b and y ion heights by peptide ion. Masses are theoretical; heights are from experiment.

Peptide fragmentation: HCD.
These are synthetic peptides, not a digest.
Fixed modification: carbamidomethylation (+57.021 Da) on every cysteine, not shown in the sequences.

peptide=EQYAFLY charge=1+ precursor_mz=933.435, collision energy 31
258.108	100	b(2)
295.165	16	y(2)
421.172	53	b(3)
492.209	35	b(4)
639.277	14	b(5)

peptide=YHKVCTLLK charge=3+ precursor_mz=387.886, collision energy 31
147.113	100	y(1)
187.144	21	y(3)^2+
260.197	56	y(2)
301.130	77	b(2)
373.281	12	y(3)
395.189	8	b(6)^2+
429.224	32	b(3)
431.265	20	y(7)^2+
451.731	7	b(7)^2+
474.329	21	y(4)
499.794	67	y(8)^2+
528.293	18	b(4)
634.359	28	y(5)
688.324	7	b(5)
733.428	48	y(6)
789.371	12	b(6)
861.523	24	y(7)
902.455	13	b(7)

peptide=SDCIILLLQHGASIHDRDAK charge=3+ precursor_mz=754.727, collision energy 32
147.113	27	y(1)
203.066	12	b(2)
218.150	12	y(2)
363.097	61	b(3)
476.181	31	b(4)
489.278	7	y(4)
535.273	7	y(10)^2+
589.265	15	b(5)
603.802	35	y(11)^2+
604.305	16	y(5)
667.832	16	y(12)^2+
702.349	9	b(6)
724.374	40	y(13)^2+
741.364	8	y(6)
780.916	38	y(14)^2+
829.938	13	b(15)^2+
837.458	74	y(15)^2+
894.000	100	y(16)^2+
941.480	14	y(8)
950.542	34	y(17)^2+
1030.557	11	y(18)^2+
1069.538	28	y(10)
1206.597	21	y(11)
1334.656	10	y(12)

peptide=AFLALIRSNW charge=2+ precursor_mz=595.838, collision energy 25
205.097	18	y(1)
219.113	100	b(2)
319.140	3	y(2)
332.197	72	b(3)
394.724	5	y(6)^2+
403.234	43	b(4)
406.172	4	y(3)
430.243	1	y(7)^2+
486.785	18	y(8)^2+
516.318	18	b(5)
560.319	2	y(9)^2+
562.273	28	y(4)
629.402	3	b(6)
675.357	49	y(5)
785.503	6	b(7)
788.441	48	y(6)
859.478	61	y(7)
872.535	3	b(8)
972.562	32	y(8)
986.578	9	b(9)

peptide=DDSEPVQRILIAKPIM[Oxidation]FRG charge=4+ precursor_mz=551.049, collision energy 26
231.061	18	b(2)
318.093	5	b(3)
368.694	6	y(6)^2+
432.742	2	y(7)^2+
447.136	2	b(4)
468.260	2	y(8)^2+
477.627	2	y(12)^3+
489.272	2	b(13)^3+
520.313	3	y(13)^3+
524.802	4	y(9)^2+
553.336	3	y(14)^3+
581.344	5	y(10)^2+
585.687	100	y(15)^3+
628.701	14	y(16)^3+
639.328	1	y(5)
657.712	54	y(17)^3+
696.054	2	y(18)^3+
736.381	14	y(6)
878.027	3	y(15)^2+
935.513	1	y(8)

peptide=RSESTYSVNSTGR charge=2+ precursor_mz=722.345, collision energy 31
175.119	60	y(1)
244.140	12	b(2)
333.188	45	y(3)
373.183	46	b(3)
420.220	19	y(4)
561.263	14	b(5)
720.363	33	y(7)
724.326	25	b(6)
811.358	27	b(7)
883.427	33	y(8)
910.427	59	b(8)
984.474	19	y(9)
1024.469	54	b(9)
1071.506	69	y(10)
1212.549	23	b(11)
1269.571	39	b(12)
1287.581	100	y(12)

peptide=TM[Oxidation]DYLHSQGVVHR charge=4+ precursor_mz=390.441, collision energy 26
156.593	9	y(2)^2+
175.119	44	y(1)
206.127	31	y(3)^2+
249.090	5	b(2)
284.172	6	y(5)^2+
307.167	11	y(8)^3+
312.178	81	y(2)
344.861	12	y(9)^3+
364.117	11	b(3)
391.717	13	y(7)^2+
399.216	18	y(10)^3+
411.246	100	y(3)
437.558	34	y(11)^3+
460.246	37	y(8)^2+
486.570	14	y(12)^3+
496.711	5	b(8)^2+
510.315	8	y(4)
516.789	30	y(9)^2+
525.221	19	b(9)^2+
527.181	6	b(4)
567.336	38	y(5)
598.320	15	y(10)^2+
655.834	12	y(11)^2+
695.395	7	y(6)
782.427	22	y(7)
1049.436	8	b(9)